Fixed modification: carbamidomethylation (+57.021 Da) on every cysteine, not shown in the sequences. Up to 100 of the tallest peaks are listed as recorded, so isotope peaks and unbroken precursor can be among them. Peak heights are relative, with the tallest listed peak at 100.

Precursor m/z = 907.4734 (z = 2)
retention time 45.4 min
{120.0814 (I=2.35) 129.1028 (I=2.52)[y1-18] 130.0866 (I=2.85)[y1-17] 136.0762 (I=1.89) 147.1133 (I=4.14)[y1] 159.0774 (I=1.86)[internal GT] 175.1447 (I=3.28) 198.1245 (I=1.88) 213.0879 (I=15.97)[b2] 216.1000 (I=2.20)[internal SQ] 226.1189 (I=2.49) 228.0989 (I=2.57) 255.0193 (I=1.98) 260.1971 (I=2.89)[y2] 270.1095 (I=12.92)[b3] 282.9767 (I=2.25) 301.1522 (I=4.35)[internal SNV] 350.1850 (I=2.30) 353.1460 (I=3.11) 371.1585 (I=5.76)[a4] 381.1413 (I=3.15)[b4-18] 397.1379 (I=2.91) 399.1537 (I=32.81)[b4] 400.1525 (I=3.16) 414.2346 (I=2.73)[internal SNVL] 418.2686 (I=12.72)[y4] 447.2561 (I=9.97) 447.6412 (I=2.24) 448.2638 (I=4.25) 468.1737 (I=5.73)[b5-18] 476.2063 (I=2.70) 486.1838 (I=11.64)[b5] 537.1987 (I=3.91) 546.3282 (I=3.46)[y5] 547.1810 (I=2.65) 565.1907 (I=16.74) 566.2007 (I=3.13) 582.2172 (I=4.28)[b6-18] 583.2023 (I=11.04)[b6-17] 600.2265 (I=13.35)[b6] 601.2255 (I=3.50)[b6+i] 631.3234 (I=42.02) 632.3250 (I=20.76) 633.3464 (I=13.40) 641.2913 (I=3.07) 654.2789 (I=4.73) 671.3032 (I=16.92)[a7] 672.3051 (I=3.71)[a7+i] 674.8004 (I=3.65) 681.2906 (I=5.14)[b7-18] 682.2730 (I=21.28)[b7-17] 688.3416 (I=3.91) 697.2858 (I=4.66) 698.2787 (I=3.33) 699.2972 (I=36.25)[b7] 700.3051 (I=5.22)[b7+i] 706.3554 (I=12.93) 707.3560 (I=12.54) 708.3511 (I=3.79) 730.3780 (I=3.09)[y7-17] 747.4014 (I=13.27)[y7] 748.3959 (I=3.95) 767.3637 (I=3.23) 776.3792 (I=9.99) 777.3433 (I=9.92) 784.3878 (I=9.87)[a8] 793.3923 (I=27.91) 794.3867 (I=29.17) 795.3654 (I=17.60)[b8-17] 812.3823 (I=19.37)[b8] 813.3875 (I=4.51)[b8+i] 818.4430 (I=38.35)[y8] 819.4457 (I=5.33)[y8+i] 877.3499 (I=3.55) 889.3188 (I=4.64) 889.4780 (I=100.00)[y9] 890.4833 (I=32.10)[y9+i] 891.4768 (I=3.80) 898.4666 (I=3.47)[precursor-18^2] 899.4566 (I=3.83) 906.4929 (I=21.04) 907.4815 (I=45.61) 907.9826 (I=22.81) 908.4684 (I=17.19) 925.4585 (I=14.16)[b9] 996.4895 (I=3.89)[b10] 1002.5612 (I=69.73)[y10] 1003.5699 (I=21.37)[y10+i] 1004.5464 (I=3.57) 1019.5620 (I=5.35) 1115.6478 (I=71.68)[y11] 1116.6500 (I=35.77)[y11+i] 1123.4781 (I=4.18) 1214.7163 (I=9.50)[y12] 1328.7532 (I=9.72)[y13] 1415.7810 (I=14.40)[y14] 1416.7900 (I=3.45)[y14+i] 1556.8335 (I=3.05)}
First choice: PDGESNVLIAANSQGTIK 99%
Elemental formula: C76H128N22O29; Mass error: +5.8 ppm; Bond coverage: 14 of 17; Protein match: E3 ubiquitin-protein ligase COP1 (COP1, Q8NHY2); Location: 709-726; Taxon: Homo sapiens; Measured neutral mass: 1812.932 Da

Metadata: Organism: Homo sapiens. Fragmentation = HCD.